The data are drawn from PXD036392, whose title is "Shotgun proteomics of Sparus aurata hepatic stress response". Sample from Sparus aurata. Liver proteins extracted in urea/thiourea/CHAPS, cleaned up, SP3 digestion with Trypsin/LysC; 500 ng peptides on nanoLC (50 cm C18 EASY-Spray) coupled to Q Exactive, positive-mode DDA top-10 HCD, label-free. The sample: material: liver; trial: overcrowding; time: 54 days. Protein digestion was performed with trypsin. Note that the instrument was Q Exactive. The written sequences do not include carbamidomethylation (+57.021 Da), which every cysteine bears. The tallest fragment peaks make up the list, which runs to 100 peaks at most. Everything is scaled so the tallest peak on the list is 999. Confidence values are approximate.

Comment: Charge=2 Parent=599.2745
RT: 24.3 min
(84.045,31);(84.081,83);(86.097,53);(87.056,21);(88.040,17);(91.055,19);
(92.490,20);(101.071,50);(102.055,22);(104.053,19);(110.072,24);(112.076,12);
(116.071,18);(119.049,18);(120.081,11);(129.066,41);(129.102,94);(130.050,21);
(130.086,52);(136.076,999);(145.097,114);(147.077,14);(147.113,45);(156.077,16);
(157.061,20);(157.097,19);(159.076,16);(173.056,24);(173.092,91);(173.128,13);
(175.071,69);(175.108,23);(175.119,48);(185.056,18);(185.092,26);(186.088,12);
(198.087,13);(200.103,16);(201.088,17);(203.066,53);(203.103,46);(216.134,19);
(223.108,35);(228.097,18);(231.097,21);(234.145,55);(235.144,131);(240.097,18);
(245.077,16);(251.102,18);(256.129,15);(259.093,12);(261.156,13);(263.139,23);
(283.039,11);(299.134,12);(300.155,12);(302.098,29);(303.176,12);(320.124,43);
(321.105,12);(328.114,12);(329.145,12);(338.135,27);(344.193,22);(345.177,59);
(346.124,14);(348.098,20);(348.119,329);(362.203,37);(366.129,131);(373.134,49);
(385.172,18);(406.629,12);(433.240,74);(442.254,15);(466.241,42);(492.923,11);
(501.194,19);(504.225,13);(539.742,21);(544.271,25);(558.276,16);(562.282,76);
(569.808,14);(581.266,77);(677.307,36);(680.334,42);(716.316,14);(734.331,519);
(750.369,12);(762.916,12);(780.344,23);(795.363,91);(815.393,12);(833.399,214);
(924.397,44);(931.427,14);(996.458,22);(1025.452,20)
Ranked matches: {"TATEDVDYQR": "98%"}
Modified residues: none
Chemical formula: C49H76N14O21
Calculated mass: 1196.5309 Da
Precursor mass error: +2.9 ppm
Share of listed intensity explained: 35%
Cleavages seen: 8 of 9
From protein: 4-hydroxy-2-oxoglutarate aldolase, mitochondrial (HOGA1, A0A671WT36)
Protein's organism: Sparus aurata
Matched peaks: immonium Y = 136.076 | a2+ = 145.097 | b2+ = 173.092 | y6+ = 795.363 | y4+ = 581.266 | immonium Q = 101.071 | y1+ = 175.119 | y7+ = 924.397 | y5+ = 680.334 | y3+ = 466.241 | immonium E-H2O = 84.045 | immonium E = 102.055 | y9-H2O++ = 539.742 | y8+ = 1025.452 | b4-H2O+ = 385.172 | immonium D = 88.040 | b3-H2O+ = 256.129 | internal TED = 346.124 | y8-H2O++ = 504.225 | y2+ = 303.176 | internal TED-H2O = 328.114